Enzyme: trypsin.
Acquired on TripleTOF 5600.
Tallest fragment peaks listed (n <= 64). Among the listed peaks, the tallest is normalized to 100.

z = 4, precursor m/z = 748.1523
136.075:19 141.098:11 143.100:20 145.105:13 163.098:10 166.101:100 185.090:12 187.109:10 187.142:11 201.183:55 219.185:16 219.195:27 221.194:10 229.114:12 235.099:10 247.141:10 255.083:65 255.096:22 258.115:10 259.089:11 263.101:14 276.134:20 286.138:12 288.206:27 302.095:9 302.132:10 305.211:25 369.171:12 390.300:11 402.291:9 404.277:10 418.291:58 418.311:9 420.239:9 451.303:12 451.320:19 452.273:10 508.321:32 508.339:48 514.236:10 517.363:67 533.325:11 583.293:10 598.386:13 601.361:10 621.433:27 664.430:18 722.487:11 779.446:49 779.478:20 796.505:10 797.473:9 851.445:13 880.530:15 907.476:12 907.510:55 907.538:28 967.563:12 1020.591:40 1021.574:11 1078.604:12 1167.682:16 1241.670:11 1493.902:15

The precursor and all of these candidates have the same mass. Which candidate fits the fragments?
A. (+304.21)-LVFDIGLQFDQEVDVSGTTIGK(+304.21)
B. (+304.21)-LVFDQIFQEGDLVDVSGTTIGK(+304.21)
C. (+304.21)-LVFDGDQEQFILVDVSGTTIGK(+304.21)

Option B: (+304.21)-LVFDQIFQEGDLVDVSGTTIGK(+304.21).

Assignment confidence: 99%
What each peak is:
ion	m/z
y1	451.320
y2	508.339
y3	621.433
y6	880.530
y7	967.563
b1	418.291
b2	517.363
b3	664.430
b4	779.446
b5	907.510
b6	1020.591
b7	1167.682
a1	390.300
int GDL	286.138
int EGD	302.095
int DVS	302.132
whole tag	305.211